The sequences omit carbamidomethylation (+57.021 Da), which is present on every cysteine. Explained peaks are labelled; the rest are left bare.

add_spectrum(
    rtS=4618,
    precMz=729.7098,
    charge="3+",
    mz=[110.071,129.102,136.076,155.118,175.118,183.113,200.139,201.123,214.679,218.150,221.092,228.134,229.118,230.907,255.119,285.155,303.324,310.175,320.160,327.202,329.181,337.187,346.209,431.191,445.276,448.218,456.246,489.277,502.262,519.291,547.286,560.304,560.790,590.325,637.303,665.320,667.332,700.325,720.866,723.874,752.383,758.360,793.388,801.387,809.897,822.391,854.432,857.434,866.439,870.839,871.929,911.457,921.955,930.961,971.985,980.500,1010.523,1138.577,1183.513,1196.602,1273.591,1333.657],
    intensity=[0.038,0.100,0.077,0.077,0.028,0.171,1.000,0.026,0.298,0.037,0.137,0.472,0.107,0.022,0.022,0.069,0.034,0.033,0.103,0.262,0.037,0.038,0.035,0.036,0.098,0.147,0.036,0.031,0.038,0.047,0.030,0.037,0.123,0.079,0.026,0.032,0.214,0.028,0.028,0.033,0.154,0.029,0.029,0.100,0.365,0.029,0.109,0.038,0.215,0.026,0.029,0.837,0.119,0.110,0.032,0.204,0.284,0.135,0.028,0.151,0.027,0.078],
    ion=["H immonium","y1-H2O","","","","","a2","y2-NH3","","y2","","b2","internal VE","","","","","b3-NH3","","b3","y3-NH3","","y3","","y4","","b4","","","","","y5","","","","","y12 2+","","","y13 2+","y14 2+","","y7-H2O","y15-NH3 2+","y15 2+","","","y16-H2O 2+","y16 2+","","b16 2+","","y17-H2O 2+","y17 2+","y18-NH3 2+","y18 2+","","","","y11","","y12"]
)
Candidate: NLVEIN(deam)GIHGNTINHDVQAK
P(correct): 0.99
Monoisotopic mass: 2186.1080 Da | Precursor mass error: -0.2 ppm | Intensity explained: 56% | Bonds covered: 12 of 19 | From protein: Small ribosomal subunit protein uS5 (rpsE, B9L6L6) | Residues: 75-94 | Residues whose order the peaks leave open: N1-L2, G10-H15, A19-K20

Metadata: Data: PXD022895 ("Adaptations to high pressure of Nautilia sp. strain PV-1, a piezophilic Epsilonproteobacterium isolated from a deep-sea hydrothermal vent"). The material is from Nautilia sp. PV-1. Sample details: strain: PV-1; material: cells; genome: NZ_CP026530. Digest: trypsin. What were the spectra measured on? Q Exactive HF.